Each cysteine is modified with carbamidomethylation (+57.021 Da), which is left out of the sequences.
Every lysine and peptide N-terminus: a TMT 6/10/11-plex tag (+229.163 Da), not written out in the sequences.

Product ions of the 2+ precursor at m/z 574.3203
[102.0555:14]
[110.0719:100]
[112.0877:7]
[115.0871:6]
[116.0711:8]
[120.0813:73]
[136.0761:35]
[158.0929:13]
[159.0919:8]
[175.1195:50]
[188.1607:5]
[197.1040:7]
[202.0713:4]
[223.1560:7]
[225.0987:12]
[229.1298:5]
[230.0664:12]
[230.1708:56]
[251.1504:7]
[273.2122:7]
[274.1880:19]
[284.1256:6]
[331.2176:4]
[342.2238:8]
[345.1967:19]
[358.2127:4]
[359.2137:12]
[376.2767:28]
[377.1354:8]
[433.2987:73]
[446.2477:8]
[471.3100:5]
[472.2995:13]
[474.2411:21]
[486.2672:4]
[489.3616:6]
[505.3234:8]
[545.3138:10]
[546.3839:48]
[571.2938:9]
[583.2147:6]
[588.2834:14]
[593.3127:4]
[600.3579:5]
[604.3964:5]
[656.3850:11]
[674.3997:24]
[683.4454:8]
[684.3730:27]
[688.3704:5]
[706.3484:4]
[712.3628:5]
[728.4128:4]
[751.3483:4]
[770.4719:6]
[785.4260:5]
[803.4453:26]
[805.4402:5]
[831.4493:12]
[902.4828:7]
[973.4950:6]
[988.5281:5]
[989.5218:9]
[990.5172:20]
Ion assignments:
175.1195 y(1)+
674.3997 y(6)+
803.4453 y(7)+
345.1967 b(1)+
474.2411 b(2)+
571.2938 b(3)+
684.3730 b(4)+
831.4493 b(5)+
902.4828 b(6)+
158.0929 y(1)-NH3+
229.1298 y(2)-NH3+
785.4260 y(7)-H2O+
446.2477 a(2)+
656.3850 a(4)+
358.2127 internal PLF
102.0555 E immonium
112.0877 R-NH3 immonium
120.0813 F immonium
230.1708 tag ion
Best match: DEPLFAAR
Assignment confidence: 0.99
Molecular formula: C49[13C]4H83N12[15N]O15 | Theoretical neutral mass: 1146.6236 Da | Mass error: +2.1 ppm | Bond coverage: 7 of 7 | Neutral mass: 1146.626 Da | Residues the ladder does not order: none

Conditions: Sample species: Homo sapiens. Sample conditions: run type: fraction series; material: synovial tissue; mixed groups: rheumatoid arthritis pools and osteoarthritis pools; extract: high pH reversed-phase peptide fraction. Enzymatic digestion was performed using trypsin. Fragmentation by HCD; spectra measured on Q Exactive.